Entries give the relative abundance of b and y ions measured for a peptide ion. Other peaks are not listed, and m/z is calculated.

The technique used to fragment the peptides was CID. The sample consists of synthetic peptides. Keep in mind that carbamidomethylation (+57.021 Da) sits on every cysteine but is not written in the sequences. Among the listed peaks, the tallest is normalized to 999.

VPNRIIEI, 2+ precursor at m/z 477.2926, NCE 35
mz 197.13; int 170; ann b2
mz 261.14; int 90; ann y2
mz 347.22; int 60; ann b6^2+
mz 374.23; int 40; ann y3
mz 411.75; int 769; ann b7^2+
mz 427.76; int 999; ann y7^2+
mz 467.27; int 30; ann b4
mz 580.36; int 140; ann b5
mz 643.41; int 10; ann y5
mz 693.44; int 699; ann b6
mz 757.46; int 110; ann y6
mz 822.48; int 310; ann b7
mz 854.51; int 100; ann y7

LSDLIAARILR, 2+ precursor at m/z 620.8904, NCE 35
mz 175.12; int 30; ann y1
mz 201.12; int 20; ann b2
mz 288.20; int 20; ann y2
mz 316.15; int 140; ann b3
mz 350.23; int 30; ann y6^2+
mz 401.29; int 100; ann y3
mz 406.78; int 20; ann y7^2+
mz 420.75; int 10; ann b8^2+
mz 429.23; int 80; ann b4
mz 463.32; int 999; ann y8^2+
mz 520.83; int 90; ann y9^2+
mz 533.83; int 20; ann b10^2+
mz 542.32; int 20; ann b5
mz 557.39; int 30; ann y4
mz 564.35; int 40; ann y10^2+
mz 613.36; int 30; ann b6
mz 628.43; int 10; ann y5
mz 699.46; int 60; ann y6
mz 812.55; int 30; ann y7
mz 840.49; int 50; ann b8
mz 953.58; int 40; ann b9
mz 1066.66; int 270; ann b10

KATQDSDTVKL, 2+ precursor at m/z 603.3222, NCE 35
mz 200.14; int 20; ann b2
mz 260.20; int 190; ann y2
mz 301.19; int 20; ann b3
mz 359.27; int 30; ann y3
mz 424.19; int 20; ann b8^2+
mz 429.25; int 20; ann b4
mz 460.31; int 170; ann y4
mz 473.73; int 20; ann b9^2+
mz 503.76; int 30; ann y9^2+
mz 537.77; int 170; ann b10^2+
mz 539.27; int 40; ann y10^2+
mz 544.27; int 170; ann b5
mz 575.34; int 70; ann y5
mz 631.30; int 20; ann b6
mz 662.37; int 160; ann y6
mz 746.33; int 230; ann b7
mz 777.40; int 60; ann y7
mz 847.38; int 110; ann b8
mz 905.46; int 30; ann y8
mz 946.45; int 999; ann b9
mz 1006.51; int 110; ann y9
mz 1074.54; int 30; ann b10
mz 1077.54; int 160; ann y10

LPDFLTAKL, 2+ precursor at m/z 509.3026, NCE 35
mz 211.14; int 40; ann b2
mz 260.20; int 30; ann y2
mz 326.17; int 50; ann b3
mz 331.23; int 20; ann y3
mz 432.28; int 90; ann y4
mz 443.76; int 749; ann b8^2+
mz 452.76; int 999; ann y8^2+
mz 473.24; int 60; ann b4
mz 545.37; int 70; ann y5
mz 586.32; int 50; ann b5
mz 687.37; int 30; ann b6
mz 692.43; int 60; ann y6
mz 758.41; int 110; ann b7
mz 807.46; int 200; ann y7
mz 886.50; int 100; ann b8
mz 904.51; int 180; ann y8

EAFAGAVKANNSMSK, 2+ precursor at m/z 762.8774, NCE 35
mz 234.14; int 103; ann y2
mz 348.16; int 103; ann b3
mz 365.19; int 69; ann y3
mz 419.19; int 69; ann b4
mz 452.22; int 103; ann y4
mz 476.21; int 34; ann b5
mz 525.27; int 69; ann y10^2+
mz 547.25; int 310; ann b6
mz 553.78; int 241; ann y11^2+
mz 566.26; int 103; ann y5
mz 580.79; int 69; ann b12^2+
mz 589.30; int 551; ann y12^2+
mz 646.32; int 344; ann b7
mz 662.84; int 827; ann y13^2+
mz 680.30; int 310; ann y6
mz 689.82; int 69; ann b14^2+
mz 698.36; int 413; ann y14^2+
mz 751.34; int 861; ann y7
mz 845.45; int 138; ann b9
mz 879.44; int 999; ann y8
mz 959.49; int 69; ann b10
mz 978.50; int 655; ann y9
mz 1049.54; int 207; ann y10
mz 1073.54; int 69; ann b11
mz 1106.56; int 723; ann y11
mz 1160.57; int 69; ann b12
mz 1177.60; int 207; ann y12
mz 1291.61; int 103; ann b13
mz 1324.67; int 34; ann y13
mz 1378.64; int 69; ann b14

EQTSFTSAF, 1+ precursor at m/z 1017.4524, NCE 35
mz 324.16; int 26; ann y3
mz 425.20; int 39; ann y4
mz 446.19; int 39; ann b4
mz 572.27; int 53; ann y5
mz 593.26; int 79; ann b5
mz 659.30; int 118; ann y6
mz 694.30; int 118; ann b6
mz 760.35; int 171; ann y7
mz 781.34; int 237; ann b7
mz 852.37; int 999; ann b8

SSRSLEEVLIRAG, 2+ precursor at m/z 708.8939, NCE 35
mz 303.18; int 126; ann y3
mz 314.71; int 13; ann y6^2+
mz 331.17; int 126; ann b3
mz 379.23; int 13; ann y7^2+
mz 395.19; int 38; ann b7^2+
mz 416.26; int 101; ann y4
mz 418.20; int 51; ann b4
mz 444.72; int 76; ann b8^2+
mz 500.30; int 13; ann y9^2+
mz 501.27; int 76; ann b9^2+
mz 529.35; int 240; ann y5
mz 531.29; int 89; ann b5
mz 543.81; int 63; ann y10^2+
mz 557.81; int 63; ann b10^2+
mz 621.86; int 354; ann y11^2+
mz 628.41; int 607; ann y6
mz 635.86; int 999; ann b11^2+
mz 660.33; int 493; ann b6
mz 665.38; int 228; ann y12^2+
mz 671.38; int 493; ann b12^2+
mz 757.46; int 594; ann y7
mz 789.37; int 468; ann b7
mz 886.50; int 316; ann y8
mz 888.44; int 329; ann b8
mz 999.58; int 202; ann y9
mz 1001.53; int 417; ann b9
mz 1086.62; int 544; ann y10
mz 1114.61; int 228; ann b10

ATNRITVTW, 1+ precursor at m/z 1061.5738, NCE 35
mz 443.24; int 599; ann b4
mz 556.32; int 200; ann b5
mz 657.37; int 133; ann b6
mz 756.44; int 433; ann b7
mz 775.45; int 233; ann y6
mz 857.48; int 999; ann b8
mz 889.49; int 233; ann y7
mz 990.54; int 33; ann y8

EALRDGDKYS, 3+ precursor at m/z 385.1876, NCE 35
mz 201.09; int 10; ann b2
mz 256.62; int 20; ann y4^2+
mz 269.11; int 40; ann y2
mz 285.13; int 80; ann y5^2+
mz 293.15; int 20; ann b5^2+
mz 342.65; int 90; ann y6^2+
mz 379.18; int 30; ann b7^2+
mz 397.21; int 70; ann y3
mz 420.70; int 869; ann y7^2+
mz 443.22; int 20; ann b8^2+
mz 477.24; int 120; ann y8^2+
mz 512.24; int 310; ann y4
mz 524.76; int 999; ann b9^2+
mz 569.26; int 100; ann y5
mz 684.28; int 110; ann y6

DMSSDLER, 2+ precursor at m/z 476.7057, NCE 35
mz 175.12; int 20; ann y1
mz 247.07; int 250; ann b2
mz 304.16; int 30; ann y2
mz 334.11; int 80; ann b3
mz 353.67; int 20; ann y6^2+
mz 417.25; int 30; ann y3
mz 419.19; int 210; ann y7^2+
mz 421.14; int 10; ann b4
mz 532.27; int 70; ann y4
mz 536.17; int 20; ann b5
mz 619.30; int 170; ann y5
mz 649.25; int 20; ann b6
mz 706.34; int 999; ann y6
mz 778.29; int 30; ann b7

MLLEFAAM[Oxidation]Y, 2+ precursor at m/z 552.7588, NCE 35
mz 182.08; int 469; ann y1
mz 245.13; int 136; ann b2
mz 329.12; int 363; ann y2
mz 358.22; int 136; ann b3
mz 400.15; int 590; ann y3
mz 471.19; int 590; ann y4
mz 487.26; int 439; ann b4
mz 618.26; int 439; ann y5
mz 634.33; int 409; ann b5
mz 705.36; int 575; ann b6
mz 747.30; int 121; ann y6
mz 776.40; int 363; ann b7
mz 860.39; int 106; ann y7
mz 923.44; int 999; ann b8

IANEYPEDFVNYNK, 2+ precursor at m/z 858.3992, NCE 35
mz 261.16; int 10; ann y2
mz 424.22; int 20; ann y3
mz 428.21; int 50; ann b4
mz 538.26; int 90; ann y4
mz 563.26; int 50; ann y9^2+
mz 591.28; int 190; ann b5
mz 637.33; int 30; ann y5
mz 644.80; int 20; ann y10^2+
mz 688.33; int 10; ann b6
mz 766.34; int 60; ann y12^2+
mz 784.40; int 40; ann y6
mz 801.86; int 30; ann y13^2+
mz 817.37; int 30; ann b7
mz 899.43; int 30; ann y7
mz 932.40; int 20; ann b8
mz 1028.47; int 20; ann y8
mz 1079.47; int 20; ann b9
mz 1125.52; int 999; ann y9
mz 1178.54; int 50; ann b10
mz 1288.58; int 200; ann y10
mz 1292.58; int 20; ann b11
mz 1417.63; int 20; ann y11
mz 1455.64; int 20; ann b12

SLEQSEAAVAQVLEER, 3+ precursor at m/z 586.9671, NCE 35
mz 175.12; int 30; ann y1
mz 201.12; int 40; ann b2
mz 217.11; int 10; ann y3^2+
mz 273.65; int 10; ann y4^2+
mz 304.16; int 130; ann y2
mz 323.18; int 40; ann y5^2+
mz 330.17; int 40; ann b3
mz 387.21; int 60; ann y6^2+
mz 422.73; int 100; ann y7^2+
mz 433.20; int 629; ann y3
mz 458.22; int 330; ann b4
mz 472.26; int 100; ann y8^2+
mz 507.78; int 50; ann y9^2+
mz 543.30; int 270; ann y10^2+
mz 545.26; int 60; ann b5
mz 546.29; int 819; ann y4
mz 607.82; int 999; ann y11^2+
mz 645.36; int 270; ann y5
mz 651.34; int 50; ann y12^2+
mz 674.30; int 90; ann b6
mz 715.37; int 80; ann y13^2+
mz 745.34; int 100; ann b7
mz 773.42; int 310; ann y6
mz 779.89; int 220; ann y14^2+
mz 816.37; int 220; ann b8
mz 844.45; int 190; ann y7
mz 915.44; int 350; ann b9
mz 943.52; int 40; ann y8
mz 986.48; int 60; ann b10
mz 1014.56; int 20; ann y9
mz 1114.54; int 120; ann b11
mz 1213.61; int 60; ann b12
mz 1214.64; int 30; ann y11